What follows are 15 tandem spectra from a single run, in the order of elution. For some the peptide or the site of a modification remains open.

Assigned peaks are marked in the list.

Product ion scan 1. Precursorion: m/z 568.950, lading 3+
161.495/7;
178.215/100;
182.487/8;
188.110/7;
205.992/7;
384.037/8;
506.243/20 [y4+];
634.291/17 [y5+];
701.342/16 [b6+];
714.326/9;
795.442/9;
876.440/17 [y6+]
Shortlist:
1) KQEESVQK[GG]QEAMR (confidence 90%)
Explained intensity: 31%
Bonds covered: 4 of 12
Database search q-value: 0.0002
Observed mass: 1703.828 Da

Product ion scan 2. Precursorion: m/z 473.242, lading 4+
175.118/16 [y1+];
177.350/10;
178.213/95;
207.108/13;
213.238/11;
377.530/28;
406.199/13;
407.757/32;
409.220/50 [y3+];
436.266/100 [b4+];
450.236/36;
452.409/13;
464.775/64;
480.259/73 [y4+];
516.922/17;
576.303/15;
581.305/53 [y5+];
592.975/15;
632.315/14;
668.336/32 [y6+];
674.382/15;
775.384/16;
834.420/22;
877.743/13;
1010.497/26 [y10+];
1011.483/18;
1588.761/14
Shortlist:
1) KVAHSDK[GG]PGSTSTASFR (confidence 65%)
2) K[GG]VAHSDKPGSTSTASFR (confidence 25%)
Too few site-determining ions to place the modification firmly.
Observed mass: 1888.939 Da

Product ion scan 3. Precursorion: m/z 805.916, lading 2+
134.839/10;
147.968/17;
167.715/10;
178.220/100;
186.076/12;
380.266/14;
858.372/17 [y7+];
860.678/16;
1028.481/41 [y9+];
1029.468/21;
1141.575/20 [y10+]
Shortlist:
1) NLK[GG]LGIHEDSTNR (confidence 90%)
Explained intensity: 28%
Bonds covered: 3 of 12
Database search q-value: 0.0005
Observed mass: 1609.817 Da

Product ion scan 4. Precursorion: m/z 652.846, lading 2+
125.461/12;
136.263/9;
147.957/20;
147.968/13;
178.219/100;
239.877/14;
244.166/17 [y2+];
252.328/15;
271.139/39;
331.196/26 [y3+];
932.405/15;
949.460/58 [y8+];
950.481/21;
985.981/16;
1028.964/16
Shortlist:
1) IK[GG]EENFVSPK (confidence 90%)
Explained intensity: 26%
Bonds covered: 3 of 9
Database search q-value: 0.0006
Observed mass: 1303.677 Da

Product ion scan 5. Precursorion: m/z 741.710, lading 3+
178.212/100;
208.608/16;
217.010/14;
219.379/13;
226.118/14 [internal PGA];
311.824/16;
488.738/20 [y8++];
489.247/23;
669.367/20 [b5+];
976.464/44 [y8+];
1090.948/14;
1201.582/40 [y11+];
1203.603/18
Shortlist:
1) K[GG]IGQQPQQPGAPPQQDYTK (confidence 60%)
Observed mass: 2222.108 Da

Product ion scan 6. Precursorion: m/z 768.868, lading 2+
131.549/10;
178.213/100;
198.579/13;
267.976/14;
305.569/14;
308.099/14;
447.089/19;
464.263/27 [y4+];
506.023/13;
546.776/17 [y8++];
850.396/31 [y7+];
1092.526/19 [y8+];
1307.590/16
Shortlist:
1) EVTDK[GG]EQEFAAR (confidence 90%)
Explained intensity: 31%
Bonds covered: 3 of 11
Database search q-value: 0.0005
Observed mass: 1535.721 Da

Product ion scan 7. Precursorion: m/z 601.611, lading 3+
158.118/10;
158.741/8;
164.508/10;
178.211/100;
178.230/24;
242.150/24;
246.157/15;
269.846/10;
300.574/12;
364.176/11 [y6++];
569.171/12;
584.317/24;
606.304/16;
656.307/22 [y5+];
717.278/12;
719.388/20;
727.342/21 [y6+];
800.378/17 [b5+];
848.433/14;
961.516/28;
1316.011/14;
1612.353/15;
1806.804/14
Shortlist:
1) HK[GG]QYEEFAMSYQK (confidence 90%)
Explained intensity: 16%
Bonds covered: 3 of 12
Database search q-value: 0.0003
Observed mass: 1801.811 Da

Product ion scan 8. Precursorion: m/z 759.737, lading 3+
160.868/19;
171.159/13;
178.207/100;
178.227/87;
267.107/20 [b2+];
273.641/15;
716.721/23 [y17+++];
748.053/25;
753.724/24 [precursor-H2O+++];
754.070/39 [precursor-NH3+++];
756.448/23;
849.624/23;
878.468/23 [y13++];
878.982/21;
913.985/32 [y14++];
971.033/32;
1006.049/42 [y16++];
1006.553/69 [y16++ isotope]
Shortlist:
1) EHALAQAELLK[GG]RQEELER (confidence 60%)
Observed mass: 2276.189 Da

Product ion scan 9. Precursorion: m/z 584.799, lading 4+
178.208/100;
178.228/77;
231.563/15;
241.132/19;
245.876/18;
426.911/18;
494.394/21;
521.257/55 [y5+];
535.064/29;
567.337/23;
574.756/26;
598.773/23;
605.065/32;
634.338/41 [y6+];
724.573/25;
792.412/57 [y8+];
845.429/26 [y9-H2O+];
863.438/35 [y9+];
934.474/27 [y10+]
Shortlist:
1) QKDTEPTNFK[GG]VAAGTLDASTK (confidence 45%)
2) QK[GG]DTEPTNFKVAAGTLDASTK (confidence 40%)
Too few site-determining ions to place the modification firmly.
Observed mass: 2335.167 Da

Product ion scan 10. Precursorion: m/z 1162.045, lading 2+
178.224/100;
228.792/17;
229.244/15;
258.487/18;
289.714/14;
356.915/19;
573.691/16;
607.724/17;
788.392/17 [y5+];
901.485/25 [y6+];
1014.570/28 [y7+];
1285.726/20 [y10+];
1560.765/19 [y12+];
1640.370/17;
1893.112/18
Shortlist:
1) MLGETC[Carbamidomethyl]ADC[Carbamidomethyl]GTILLQDK[GG]QR (confidence 90%)
Explained intensity: 30%
Bonds covered: 5 of 18
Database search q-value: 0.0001
Observed mass: 2322.075 Da

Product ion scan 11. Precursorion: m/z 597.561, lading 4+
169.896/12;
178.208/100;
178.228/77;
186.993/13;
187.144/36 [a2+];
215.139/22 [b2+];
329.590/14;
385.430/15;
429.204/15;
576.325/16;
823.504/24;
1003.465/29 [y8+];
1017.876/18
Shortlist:
1) TLVSVTK[GG]EGLELPEDEEEKK (confidence 55%)
2) TLVSVTKEGLELPEDEEEK[GG]K (confidence 5%)
Too few site-determining ions to place the modification firmly.
Observed mass: 2386.215 Da

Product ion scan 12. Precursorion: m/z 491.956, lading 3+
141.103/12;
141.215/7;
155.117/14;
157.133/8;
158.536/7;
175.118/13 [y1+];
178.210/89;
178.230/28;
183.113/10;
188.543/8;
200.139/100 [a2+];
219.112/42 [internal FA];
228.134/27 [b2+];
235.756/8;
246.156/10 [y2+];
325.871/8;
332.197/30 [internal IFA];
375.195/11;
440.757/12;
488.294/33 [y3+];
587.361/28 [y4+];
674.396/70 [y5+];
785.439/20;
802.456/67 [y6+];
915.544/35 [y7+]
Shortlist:
1) NIFAILQSVK[GG]AR (confidence 99%)
Explained intensity: 65%
Bonds covered: 8 of 11
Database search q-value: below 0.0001
Observed mass: 1472.846 Da

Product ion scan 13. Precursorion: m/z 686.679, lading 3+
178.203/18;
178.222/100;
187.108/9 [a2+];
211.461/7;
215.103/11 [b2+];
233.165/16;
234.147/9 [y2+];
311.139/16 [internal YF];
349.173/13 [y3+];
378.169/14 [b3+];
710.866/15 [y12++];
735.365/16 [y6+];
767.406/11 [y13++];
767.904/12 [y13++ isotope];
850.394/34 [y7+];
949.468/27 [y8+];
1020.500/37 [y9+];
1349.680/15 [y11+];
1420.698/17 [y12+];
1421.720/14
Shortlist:
1) VDYFIASK[GG]AVDC[Carbamidomethyl]LLDSK (confidence 99%)
Explained intensity: 62%
Bonds covered: 11 of 16
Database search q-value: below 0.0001
Observed mass: 2057.015 Da

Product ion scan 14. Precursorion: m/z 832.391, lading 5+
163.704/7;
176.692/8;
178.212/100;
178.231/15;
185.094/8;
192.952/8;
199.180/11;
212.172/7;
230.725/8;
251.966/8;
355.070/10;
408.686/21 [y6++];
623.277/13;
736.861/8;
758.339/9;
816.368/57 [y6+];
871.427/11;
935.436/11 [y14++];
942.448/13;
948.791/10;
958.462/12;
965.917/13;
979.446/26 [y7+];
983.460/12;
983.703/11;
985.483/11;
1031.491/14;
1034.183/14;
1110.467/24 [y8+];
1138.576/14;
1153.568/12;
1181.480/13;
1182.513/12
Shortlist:
1) MPPPQAFTC[Carbamidomethyl]NTADAPSKDIFVK[GG]LTTMAMYPEDHYR (confidence 55%)
2) MPPPQAFTC[Carbamidomethyl]NTADAPSK[GG]DIFVKLTTMAMYPEDHYR (confidence 5%)
Too few site-determining ions to place the modification firmly.
Observed mass: 4156.919 Da

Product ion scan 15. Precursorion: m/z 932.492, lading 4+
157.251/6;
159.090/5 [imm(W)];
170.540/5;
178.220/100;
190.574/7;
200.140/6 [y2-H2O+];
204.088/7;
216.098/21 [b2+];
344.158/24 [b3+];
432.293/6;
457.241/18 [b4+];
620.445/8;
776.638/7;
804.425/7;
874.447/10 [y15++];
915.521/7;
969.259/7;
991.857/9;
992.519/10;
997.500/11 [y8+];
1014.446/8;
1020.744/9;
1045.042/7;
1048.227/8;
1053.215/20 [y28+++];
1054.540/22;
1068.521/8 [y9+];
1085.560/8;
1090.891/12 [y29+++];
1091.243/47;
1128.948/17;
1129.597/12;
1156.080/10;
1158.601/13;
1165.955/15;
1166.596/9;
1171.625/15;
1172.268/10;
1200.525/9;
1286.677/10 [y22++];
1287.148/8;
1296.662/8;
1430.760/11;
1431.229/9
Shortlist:
1) SQQIIGQLSSLHNIYLIASIDHLNAPLMWDHAK (confidence 90%)
Explained intensity: 25%
Bonds covered: 8 of 32
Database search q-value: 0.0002
Observed mass: 3725.939 Da

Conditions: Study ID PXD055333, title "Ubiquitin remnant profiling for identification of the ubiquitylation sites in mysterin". Sampled organism(s): Homo sapiens. Sample details: strain: HEK293T; material: cells; genotype: mysterin RING finger and RZ finger mutant (H4014N/H4509A) overexpression; extract: K-ε-GG ubiquitin remnant peptide enrichment. The proteins were cleaved with trypsin. The mass spectrometer used was Orbitrap Fusion Lumos, with HCD as the fragmentation method.